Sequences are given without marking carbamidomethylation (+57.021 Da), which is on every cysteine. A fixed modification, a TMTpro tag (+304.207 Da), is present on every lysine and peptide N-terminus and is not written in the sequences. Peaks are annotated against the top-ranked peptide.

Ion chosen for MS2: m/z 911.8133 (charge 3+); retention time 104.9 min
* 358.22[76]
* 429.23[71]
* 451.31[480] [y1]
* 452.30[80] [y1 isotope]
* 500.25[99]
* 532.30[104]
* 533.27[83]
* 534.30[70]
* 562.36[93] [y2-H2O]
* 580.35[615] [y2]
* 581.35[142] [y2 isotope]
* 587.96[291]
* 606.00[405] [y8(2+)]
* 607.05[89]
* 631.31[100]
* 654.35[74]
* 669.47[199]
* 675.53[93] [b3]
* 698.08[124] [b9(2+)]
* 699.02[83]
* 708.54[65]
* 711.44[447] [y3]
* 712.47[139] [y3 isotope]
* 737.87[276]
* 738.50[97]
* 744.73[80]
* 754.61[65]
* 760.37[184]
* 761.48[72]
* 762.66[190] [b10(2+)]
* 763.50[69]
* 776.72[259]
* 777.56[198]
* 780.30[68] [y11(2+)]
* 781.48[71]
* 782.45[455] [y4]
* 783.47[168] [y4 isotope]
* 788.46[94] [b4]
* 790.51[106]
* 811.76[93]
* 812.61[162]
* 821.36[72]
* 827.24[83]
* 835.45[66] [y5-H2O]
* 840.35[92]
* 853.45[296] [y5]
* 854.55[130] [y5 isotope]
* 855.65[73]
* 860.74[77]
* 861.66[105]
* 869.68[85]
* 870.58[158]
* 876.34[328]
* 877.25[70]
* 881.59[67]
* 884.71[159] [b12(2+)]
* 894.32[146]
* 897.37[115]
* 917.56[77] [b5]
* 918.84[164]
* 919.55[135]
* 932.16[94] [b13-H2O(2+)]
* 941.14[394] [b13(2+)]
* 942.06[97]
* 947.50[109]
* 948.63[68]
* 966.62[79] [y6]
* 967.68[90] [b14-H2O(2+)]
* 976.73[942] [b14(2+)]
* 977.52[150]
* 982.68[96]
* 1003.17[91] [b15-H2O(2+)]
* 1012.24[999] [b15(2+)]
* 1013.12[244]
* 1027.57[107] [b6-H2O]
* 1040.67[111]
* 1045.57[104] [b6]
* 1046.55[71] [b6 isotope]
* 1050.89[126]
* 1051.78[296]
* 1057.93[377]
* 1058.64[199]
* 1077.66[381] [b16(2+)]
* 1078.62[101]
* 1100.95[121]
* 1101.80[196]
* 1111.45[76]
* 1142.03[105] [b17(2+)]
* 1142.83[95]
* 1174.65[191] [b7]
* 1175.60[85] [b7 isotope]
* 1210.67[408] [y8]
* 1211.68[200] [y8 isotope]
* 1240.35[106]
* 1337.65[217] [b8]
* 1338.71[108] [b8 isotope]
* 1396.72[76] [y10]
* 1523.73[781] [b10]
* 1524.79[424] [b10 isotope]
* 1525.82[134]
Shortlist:
#1 LQELEQEYGEPFLAAMEK (prob. 99%)
Monoisotopic mass: 2732.4228 Da
Intensity explained: 57%
Observed mass: 2732.418 Da
Stretches of unproven order: L1-E3, P11-F12

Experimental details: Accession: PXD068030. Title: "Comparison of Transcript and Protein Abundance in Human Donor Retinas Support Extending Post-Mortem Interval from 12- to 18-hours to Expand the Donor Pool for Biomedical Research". Sample from Homo sapiens. The sample: material: retina (macular punch inferior to fovea); mixed in multiplex: post-mortem interval 12 h and 18 h, 7 donors; fraction: high pH fraction 26% acetonitrile. Proteolysis was carried out with trypsin. Note that the data were acquired on Orbitrap Eclipse with CID fragmentation. Fragment m/z values are accurate only to about 0.5.